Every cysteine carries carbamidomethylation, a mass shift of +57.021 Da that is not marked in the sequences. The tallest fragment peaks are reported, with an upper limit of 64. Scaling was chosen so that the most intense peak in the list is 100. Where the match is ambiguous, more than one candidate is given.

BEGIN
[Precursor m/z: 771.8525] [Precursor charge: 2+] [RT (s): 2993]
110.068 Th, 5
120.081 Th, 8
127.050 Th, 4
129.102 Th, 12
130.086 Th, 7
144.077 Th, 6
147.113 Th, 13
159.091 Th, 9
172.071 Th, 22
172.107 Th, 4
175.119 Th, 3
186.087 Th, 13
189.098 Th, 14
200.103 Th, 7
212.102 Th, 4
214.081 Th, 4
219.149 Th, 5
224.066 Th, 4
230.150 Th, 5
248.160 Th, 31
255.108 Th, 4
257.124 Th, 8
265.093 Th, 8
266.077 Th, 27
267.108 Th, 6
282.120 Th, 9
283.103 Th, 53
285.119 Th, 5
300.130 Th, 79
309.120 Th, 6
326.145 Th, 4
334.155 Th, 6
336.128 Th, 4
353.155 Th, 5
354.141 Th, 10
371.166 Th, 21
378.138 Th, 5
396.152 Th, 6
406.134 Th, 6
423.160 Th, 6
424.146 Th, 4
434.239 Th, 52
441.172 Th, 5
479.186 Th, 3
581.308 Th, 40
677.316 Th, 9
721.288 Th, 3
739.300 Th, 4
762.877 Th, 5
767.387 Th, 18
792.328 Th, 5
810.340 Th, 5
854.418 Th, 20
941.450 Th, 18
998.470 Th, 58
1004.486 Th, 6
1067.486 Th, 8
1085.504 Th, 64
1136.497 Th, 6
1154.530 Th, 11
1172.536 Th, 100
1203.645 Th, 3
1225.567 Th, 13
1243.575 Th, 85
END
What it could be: {"NGQASSGSSWFWTK": "very high"}
Explained intensity: 83%
Backbone bonds with an ion: 12 of 13
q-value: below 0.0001
Neutral mass: 1541.690 Da
Assigned peaks: 120.08 is immonium F; 129.10 is y1-H2O; 130.09 is y1-NH3; 144.08 is a2; 147.11 is y1; 159.09 is immonium W; 172.07 is b2; 172.11 is int. QA-CO; 186.09 is int. GQ; 200.10 is int. QA; 230.15 is y2-H2O; 248.16 is y2; 257.12 is int. GQA; 282.12 is b3-H2O; 283.10 is b3-NH3; 300.13 is b3; 334.16 is int. WF; 353.16 is b4-H2O; 354.14 is b4-NH3; 371.17 is b4; 434.24 is y3; 441.17 is b5-NH3; 581.31 is y4; 677.32 is y12-H2O++; 767.39 is y5; 854.42 is y6; 941.45 is y7; 998.47 is y8; 1067.49 is y9-H2O; 1085.50 is y9; 1154.53 is y10-H2O; 1172.54 is y10; 1225.57 is y11-H2O; 1243.58 is y11

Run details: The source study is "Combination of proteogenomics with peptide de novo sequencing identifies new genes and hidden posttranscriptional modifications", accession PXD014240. The sample was taken from Sordaria macrospora. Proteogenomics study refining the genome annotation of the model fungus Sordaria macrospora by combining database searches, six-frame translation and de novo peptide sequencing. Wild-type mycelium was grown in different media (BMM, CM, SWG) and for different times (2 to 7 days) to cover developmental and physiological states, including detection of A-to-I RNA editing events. Conditions of this sample: strain: R19027 (wild type); genotype: wild type; genome: PRJNA391581; material: mycelium; time: 7 days; medium: BMM liquid medium; method: trypsin digestion, pH 8. Proteolytic enzyme: trypsin.